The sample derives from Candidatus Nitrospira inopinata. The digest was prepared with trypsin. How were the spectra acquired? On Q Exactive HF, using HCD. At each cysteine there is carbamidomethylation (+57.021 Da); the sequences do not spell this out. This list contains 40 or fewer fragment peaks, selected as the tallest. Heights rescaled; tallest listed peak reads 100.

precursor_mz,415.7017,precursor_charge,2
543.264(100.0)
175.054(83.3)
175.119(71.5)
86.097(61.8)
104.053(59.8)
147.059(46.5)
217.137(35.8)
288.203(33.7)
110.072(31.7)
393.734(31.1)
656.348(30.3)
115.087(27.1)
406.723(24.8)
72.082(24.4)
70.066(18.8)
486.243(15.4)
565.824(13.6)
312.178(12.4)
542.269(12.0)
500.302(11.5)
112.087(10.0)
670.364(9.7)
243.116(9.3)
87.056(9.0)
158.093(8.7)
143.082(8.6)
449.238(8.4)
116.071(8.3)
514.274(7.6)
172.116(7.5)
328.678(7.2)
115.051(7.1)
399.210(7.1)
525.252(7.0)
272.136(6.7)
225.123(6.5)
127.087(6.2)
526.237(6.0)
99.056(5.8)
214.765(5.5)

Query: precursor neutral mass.
It is 829.389 Da, since (m/z − 1.00728) × 2 gives that value.

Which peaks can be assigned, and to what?
175.119 is y1 +R, 312.178 is y2 +H, 399.210 is y3 +S, 486.243 is y4 +S, 543.264 is y5 +G, 272.136 is y5 2+, 656.348 is y6 +I, 328.678 is y6 2+, 175.054 is b1 +[Carbamyl]-M, 158.093 is y1-NH3, 525.252 is y5-H2O, 526.237 is y5-NH3, 147.059 is a1, 86.097 is imm(L/I), 104.053 is imm(M), 110.072 is imm(H), 112.087 is imm(R-NH3)

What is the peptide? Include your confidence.
[Carbamyl]-MIGSSHR [probable]

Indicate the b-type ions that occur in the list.
b1.

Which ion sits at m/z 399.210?
What appears at m/z 399.210 is y3, namely the last 3 residues (SHR), charge 1+.

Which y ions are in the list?
y1, y2, y3, y4, y5 and y6.

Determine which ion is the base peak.
m/z 543.264, ion y5, the last 5 residues (GSSHR), charge 1+.